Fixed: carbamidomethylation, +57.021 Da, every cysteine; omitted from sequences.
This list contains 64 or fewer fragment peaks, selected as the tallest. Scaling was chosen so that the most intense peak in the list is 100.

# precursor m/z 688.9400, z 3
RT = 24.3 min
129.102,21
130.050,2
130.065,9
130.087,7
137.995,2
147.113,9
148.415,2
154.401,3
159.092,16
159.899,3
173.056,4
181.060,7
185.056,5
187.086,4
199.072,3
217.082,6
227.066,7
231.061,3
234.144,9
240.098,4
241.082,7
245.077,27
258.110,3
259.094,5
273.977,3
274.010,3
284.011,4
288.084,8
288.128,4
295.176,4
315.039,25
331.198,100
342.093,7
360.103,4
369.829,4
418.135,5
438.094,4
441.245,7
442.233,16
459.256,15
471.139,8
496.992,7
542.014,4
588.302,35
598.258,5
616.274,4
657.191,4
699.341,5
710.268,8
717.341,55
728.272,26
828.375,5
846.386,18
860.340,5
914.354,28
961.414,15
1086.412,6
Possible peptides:
* EDDEKEWGDDEEEQPSK - 0.99
Formula: C84H121N21O40
Calculated mass: 2063.8080 Da
Precursor error: -4.7 ppm
Bond coverage: 10 of 16
Measured neutral mass: 2063.798 Da
Explained peaks:
331.198,y3
717.341,y6
588.302,y5
914.354,b7-H2O
245.077,b2
728.272,b6-H2O
129.102,y1-H2O
846.386,y7
159.092,imm W
442.233,y4-NH3
961.414,y8
459.256,y4
147.113,y1
234.144,y2
288.084,int. GDD
471.139,b4-H2O
342.093,b3-H2O
227.066,b2-H2O
130.087,y1-NH3
241.082,int. EE-H2O
441.245,y4-H2O
217.082,a2
259.094,int. EE
828.375,y7-H2O
360.103,b3
173.056,int. GD
240.098,int. EQ-H2O
231.061,int. DD
258.110,int. EQ

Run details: Source species: Homo sapiens. Fragmentation: HCD.